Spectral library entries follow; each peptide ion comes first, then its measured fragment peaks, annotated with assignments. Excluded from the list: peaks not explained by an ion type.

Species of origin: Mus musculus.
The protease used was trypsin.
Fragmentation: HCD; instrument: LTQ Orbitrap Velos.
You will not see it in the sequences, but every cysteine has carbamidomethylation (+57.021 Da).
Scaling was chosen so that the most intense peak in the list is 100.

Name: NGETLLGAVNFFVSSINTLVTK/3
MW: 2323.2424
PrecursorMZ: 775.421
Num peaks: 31
171.114 15 LG internal
172.073 41 b2
173.128 21 SI-CO internal
187.070 12 GE internal
187.145 21 TL-CO internal
201.122 19 SI internal
214.119 28 VN internal
215.140 31 TL internal
216.098 31 NT internal
228.135 27 IN internal
248.160 51 y2
284.088 23 b3-NH3
301.115 50 b3
311.172 29 INT-H2O internal
329.183 40 INT internal
347.228 37 y3
384.153 40 b4-H2O
402.166 24 b4
416.215 18 SINT internal
460.311 40 y4
498.215 18 b5-NH3
515.243 23 b5
610.328 17 b6-H2O
611.305 26 b6-NH3
668.336 26 b7-NH3
675.398 51 y6
788.491 23 y7
875.505 37 y8
962.541 100 y9
1061.602 39 y10
1208.675 29 y11
ID confidence: 99%

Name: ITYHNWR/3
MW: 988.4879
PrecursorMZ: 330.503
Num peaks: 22
74.061 5 imm. T
86.097 100 imm. L/I
110.071 48 imm. H
112.087 4 imm. R-NH3
136.075 23 imm. Y
158.091 7 y1-NH3
159.092 3 imm. W
175.119 32 y1
187.145 4 a2
197.128 6 b2-H2O
215.139 2 b2
252.109 10 HN internal
273.133 7 YH-CO internal
298.137 2 y4-NH3^2
301.128 8 YH internal
306.653 36 y4^2
361.198 10 y2
388.186 3 y5^2
458.211 6 y3-NH3
475.240 34 y3
595.274 3 y4-NH3
612.297 24 y4
ID confidence: 99%

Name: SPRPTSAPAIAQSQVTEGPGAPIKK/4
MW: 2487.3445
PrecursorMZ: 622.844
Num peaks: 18
185.092 56 b2
226.119 66 PGA internal
275.211 16 y2
339.240 15 PIK internal
397.710 16 b8^2
485.352 49 y4
608.316 26 b6-H2O
626.324 29 b6
669.365 70 a7
697.362 100 b7
710.466 27 y7
767.478 49 y8
837.457 35 a9
865.450 62 b9
896.515 23 y9
997.571 35 y10
1002.529 34 b21^2
1096.635 22 y11
ID confidence: 99%